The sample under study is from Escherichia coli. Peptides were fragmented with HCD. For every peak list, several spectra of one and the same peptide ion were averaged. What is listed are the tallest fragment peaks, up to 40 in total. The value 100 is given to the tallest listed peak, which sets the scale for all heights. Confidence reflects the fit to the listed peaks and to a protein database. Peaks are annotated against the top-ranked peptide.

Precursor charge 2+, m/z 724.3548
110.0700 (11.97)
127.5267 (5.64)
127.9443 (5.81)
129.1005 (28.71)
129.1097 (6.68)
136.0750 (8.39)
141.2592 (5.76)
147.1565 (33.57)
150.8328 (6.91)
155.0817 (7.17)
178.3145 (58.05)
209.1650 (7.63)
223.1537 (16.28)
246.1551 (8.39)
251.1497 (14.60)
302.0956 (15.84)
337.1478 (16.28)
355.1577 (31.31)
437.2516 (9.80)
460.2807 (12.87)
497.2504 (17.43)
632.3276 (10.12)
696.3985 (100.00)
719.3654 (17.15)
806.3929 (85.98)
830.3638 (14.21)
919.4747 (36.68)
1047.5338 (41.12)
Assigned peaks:
y(2) +AR	246.1551
y(4) +TL	460.2807
y(6) +GD	632.3276
y(7) +S	719.3654
y(8) +S	806.3929
y(9) +I	919.4747
y(10) +Q	1047.5338
b(3) +EDG	302.0956
immonium R	129.1097
Peptide: EDGVQISSGDTLAR
Estimated confidence: almost certain
Calculated monoisotopic mass: 1446.6951 Da; Matched intensity: 37%; Cleavages seen: 8 of 13; Source protein: DNA-directed RNA polymerase subunit beta' (rpoC, P0A8T7); Residues: 1110-1123; Species: Escherichia coli; Stretches of unproven order: E1-G3, G9-D10, T11-L12, A13-R14